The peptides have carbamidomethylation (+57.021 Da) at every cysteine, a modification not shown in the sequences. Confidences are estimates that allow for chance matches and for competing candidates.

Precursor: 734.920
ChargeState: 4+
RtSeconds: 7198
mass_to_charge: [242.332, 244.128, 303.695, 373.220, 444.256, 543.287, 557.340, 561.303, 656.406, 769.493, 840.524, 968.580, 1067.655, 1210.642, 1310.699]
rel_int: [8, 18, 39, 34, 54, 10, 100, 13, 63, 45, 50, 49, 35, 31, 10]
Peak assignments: 557.34 y5; 656.41 y6; 444.26 y4; 840.52 y8; 968.58 y9; 769.49 y7; 1067.66 y10; 373.22 y3; 244.13 b3; 561.30 b6; 543.29 b6-H2O
ID: TAAFGLPTLNKIDVTNNVVQALVIAPTR
Chance of being right: 90%
Close rivals: nothing close
Formula: C132H222N36O39; Matched intensity: 84%; Bonds covered: 10 of 27; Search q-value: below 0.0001; From protein: DEAD-box ATP-dependent RNA helicase CshA (cshA, A0AAX1K0W5); Precursor neutral mass: 2935.651 Da; Order taken from the database: T1-A3, F4-L6, P7-V18, P26-R28

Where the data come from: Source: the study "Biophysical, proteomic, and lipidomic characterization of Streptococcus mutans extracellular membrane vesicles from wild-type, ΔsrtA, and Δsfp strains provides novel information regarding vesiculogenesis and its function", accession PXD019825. Sampled organism(s): Streptococcus mutans serotype C. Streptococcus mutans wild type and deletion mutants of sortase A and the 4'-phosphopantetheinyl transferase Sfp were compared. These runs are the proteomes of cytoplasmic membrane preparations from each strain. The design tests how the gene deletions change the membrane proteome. Recorded for this sample: material: cytoplasmic membrane; medium: Terleckyj defined medium; genotype: sfp deletion. Cleavage enzyme: trypsin. What were the spectra measured on? Q Exactive HF.